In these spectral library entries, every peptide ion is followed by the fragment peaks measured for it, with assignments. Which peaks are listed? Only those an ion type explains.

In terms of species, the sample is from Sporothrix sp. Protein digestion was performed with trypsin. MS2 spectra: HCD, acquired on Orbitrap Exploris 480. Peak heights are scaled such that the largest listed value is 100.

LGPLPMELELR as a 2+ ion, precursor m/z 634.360
<peaks>
143.118, 8.17 a2
158.093, 6.08 y1-17
171.113, 15.67 b2
175.119, 35.18 y1
240.171, 5.16 a3
268.167, 28.78 b3
288.203, 10.97 y2
444.238, 16.15 y7^2+
530.335, 5.91 y4
659.375, 7.52 y5
790.418, 9.18 y6
887.466, 100.00 y7
1000.548, 5.00 y8
1001.560, 5.06 y8 13C
</peaks>
Estimated confidence: 99%

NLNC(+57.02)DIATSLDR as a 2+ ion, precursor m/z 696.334
<peaks>
175.119, 65.92 y1
200.139, 100.00 a2
211.108, 9.61 b2-17
228.134, 45.97 b2
290.147, 10.42 y2
325.150, 13.55 b3-17
342.178, 9.69 b3
390.112, 10.33 internal-NC(+57.02)D
490.262, 22.35 y4
591.310, 33.76 y5
662.348, 77.49 y6
775.435, 37.52 y7
890.460, 42.53 y8
1032.483, 14.61 y9-18
1050.490, 46.85 y9
1147.513, 17.41 y10-17
1164.535, 68.75 y10
</peaks>
Estimated confidence: 99%

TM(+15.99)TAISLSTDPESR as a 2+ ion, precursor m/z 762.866
<peaks>
175.119, 26.75 y1
185.093, 9.76 b2-64
249.091, 34.98 b2
262.152, 20.42 y2
286.141, 12.34 b3-64
332.125, 18.91 b3-18
350.138, 22.32 b3
403.164, 23.96 b4-18
421.174, 28.62 b4
488.247, 100.00 y4
516.245, 7.46 b5-18
603.276, 6.75 y5
704.325, 9.10 y6
734.376, 14.55 b7
754.349, 6.40 parent-17^2+
791.351, 36.61 y7
904.437, 23.04 y8
991.470, 89.21 y9
1104.554, 47.46 y10
1175.595, 20.74 y11
1276.636, 37.60 y12
</peaks>
Estimated confidence: 99%

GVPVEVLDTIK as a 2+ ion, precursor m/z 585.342
<peaks>
129.102, 100.00 a2
130.086, 19.37 y1-17
147.113, 30.83 y1
157.098, 12.59 b2
361.245, 9.91 y3
476.272, 7.62 y4
507.299, 26.11 y9^2+
589.355, 11.63 y5
688.426, 18.08 y6
799.461, 11.43 y7-18
817.466, 63.07 y7
916.534, 25.45 y8
1013.592, 14.14 y9
</peaks>
Estimated confidence: 99%